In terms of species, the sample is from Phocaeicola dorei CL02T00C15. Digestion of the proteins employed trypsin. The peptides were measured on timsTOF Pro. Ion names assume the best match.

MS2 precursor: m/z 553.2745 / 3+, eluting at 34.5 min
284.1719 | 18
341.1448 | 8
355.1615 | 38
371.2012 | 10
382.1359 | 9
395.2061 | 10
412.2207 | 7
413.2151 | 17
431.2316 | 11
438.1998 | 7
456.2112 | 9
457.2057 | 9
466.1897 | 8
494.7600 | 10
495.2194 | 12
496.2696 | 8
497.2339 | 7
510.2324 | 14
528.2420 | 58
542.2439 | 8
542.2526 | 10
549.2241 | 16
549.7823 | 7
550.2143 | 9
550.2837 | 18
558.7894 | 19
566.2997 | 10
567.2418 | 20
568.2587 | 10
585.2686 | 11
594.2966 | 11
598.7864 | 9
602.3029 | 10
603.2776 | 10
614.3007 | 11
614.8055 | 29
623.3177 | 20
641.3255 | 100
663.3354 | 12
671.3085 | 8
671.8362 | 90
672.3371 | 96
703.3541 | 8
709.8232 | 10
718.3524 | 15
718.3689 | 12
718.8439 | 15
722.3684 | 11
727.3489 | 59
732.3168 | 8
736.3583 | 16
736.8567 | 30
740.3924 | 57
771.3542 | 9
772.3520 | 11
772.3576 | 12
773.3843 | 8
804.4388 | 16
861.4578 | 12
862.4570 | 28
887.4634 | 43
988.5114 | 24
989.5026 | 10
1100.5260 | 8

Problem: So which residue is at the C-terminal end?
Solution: Lysine, written K.

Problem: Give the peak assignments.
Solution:
y2: 284.1719
y3: 413.2151
y4: 528.2420
y5: 641.3255
y6: 740.3924
y7: 887.4634
y8: 988.5114
y8 2+: 494.7600
y9 2+: 558.7894
y11 2+: 671.8362
y12 2+: 736.3583
b5: 542.2439
b7: 771.3542
y3-H2O: 395.2061
y4-H2O: 510.2324
y9-H2O 2+: 549.7823
y10-H2O 2+: 614.3007
y12-H2O 2+: 727.3489
internal-PEQ: 355.1615
internal-DEH: 382.1359
internal-PEQT: 456.2112
internal-IDEH: 495.2194
internal-PEQTF: 603.2776
y11 2+ 13C: 672.3371

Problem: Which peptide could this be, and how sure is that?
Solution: {"SVEPEQTFVIDEHK": "confident, 99%"}

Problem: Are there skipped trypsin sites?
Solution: There are none.

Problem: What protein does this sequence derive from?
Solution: Uncharacterized protein (F2Y51_23845, A0A6A1I893), residues 117 to 130 (not unique: other genes encoding it, 1).

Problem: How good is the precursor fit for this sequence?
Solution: Calculated m/z 553.2738 implies an error of +1.3 ppm.